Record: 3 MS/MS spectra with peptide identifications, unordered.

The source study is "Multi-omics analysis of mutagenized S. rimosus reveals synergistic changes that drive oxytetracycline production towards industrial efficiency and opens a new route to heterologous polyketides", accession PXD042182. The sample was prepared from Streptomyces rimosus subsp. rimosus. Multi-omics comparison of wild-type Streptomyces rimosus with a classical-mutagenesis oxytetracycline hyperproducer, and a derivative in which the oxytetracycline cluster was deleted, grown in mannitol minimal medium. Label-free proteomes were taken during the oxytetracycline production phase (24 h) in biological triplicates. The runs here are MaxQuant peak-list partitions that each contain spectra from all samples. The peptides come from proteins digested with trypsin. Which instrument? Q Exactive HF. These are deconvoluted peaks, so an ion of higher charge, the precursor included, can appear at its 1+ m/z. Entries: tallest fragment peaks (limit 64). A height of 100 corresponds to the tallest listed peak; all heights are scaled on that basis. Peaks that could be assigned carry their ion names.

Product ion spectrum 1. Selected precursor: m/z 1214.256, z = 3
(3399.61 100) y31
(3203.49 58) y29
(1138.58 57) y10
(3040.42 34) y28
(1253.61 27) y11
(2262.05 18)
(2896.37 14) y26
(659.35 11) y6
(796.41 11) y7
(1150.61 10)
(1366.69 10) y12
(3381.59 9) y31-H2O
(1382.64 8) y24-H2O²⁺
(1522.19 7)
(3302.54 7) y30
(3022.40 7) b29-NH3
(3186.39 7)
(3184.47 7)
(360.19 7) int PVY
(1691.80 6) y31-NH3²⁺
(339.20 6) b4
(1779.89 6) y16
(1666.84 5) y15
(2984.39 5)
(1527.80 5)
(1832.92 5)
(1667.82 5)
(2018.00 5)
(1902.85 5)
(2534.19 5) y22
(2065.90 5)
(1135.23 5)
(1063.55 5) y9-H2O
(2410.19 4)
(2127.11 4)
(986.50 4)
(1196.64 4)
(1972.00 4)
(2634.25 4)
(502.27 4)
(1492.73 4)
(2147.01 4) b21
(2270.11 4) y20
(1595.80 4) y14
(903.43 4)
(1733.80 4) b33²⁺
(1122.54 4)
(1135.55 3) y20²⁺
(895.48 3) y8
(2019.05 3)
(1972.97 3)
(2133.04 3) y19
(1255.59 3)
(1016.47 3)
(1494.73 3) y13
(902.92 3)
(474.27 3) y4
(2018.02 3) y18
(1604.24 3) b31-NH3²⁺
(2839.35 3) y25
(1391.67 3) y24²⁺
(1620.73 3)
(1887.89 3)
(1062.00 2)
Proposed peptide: AAVPVYGSGGFTTYHDTHLATQLN[Deamidated]GWVHGQGIER
Match probability: 99%

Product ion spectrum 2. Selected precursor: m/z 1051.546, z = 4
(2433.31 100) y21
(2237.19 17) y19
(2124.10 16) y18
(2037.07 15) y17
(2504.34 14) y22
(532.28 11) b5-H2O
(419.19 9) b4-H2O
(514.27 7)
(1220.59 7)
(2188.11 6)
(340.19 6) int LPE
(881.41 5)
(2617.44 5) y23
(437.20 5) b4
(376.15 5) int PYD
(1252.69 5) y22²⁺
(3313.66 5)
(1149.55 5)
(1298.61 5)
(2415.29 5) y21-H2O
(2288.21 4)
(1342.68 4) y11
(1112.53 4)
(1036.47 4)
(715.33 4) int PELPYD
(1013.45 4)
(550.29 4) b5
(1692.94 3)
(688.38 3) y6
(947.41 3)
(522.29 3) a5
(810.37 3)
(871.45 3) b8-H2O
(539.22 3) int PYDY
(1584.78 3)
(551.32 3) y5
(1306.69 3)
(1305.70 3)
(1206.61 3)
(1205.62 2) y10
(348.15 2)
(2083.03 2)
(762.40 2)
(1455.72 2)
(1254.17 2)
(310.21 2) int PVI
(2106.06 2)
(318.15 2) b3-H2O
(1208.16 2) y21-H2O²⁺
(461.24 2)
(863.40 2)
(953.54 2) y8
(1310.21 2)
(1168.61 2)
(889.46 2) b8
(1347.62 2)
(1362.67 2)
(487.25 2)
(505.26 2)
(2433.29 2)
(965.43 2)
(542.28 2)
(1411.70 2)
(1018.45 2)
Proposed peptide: ATYTLPELPYDYSALAPVISPEIIELHHDKHHAAYVK at M+1
Match probability: 90%

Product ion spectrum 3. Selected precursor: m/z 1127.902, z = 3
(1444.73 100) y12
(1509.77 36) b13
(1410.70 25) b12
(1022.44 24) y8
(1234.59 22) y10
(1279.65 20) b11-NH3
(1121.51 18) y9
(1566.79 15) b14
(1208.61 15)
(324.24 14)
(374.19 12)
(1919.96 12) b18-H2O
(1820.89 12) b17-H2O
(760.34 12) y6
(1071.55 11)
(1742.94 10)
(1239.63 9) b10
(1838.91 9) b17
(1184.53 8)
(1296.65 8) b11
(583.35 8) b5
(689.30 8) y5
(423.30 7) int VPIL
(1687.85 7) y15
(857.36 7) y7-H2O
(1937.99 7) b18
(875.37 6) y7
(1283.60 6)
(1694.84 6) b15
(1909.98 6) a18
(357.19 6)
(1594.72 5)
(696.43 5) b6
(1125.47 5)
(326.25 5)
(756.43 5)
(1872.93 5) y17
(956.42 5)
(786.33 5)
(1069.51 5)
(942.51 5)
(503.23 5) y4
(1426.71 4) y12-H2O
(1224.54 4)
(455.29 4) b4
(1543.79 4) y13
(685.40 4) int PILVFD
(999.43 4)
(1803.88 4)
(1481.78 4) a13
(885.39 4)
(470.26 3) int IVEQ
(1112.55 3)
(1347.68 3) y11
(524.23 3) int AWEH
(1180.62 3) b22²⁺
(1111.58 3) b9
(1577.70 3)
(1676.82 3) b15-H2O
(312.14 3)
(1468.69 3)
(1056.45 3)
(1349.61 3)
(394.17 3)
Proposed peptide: LIVEQIYDHQGNVGQGSVPILVFDAWEHAF
Match probability: 99%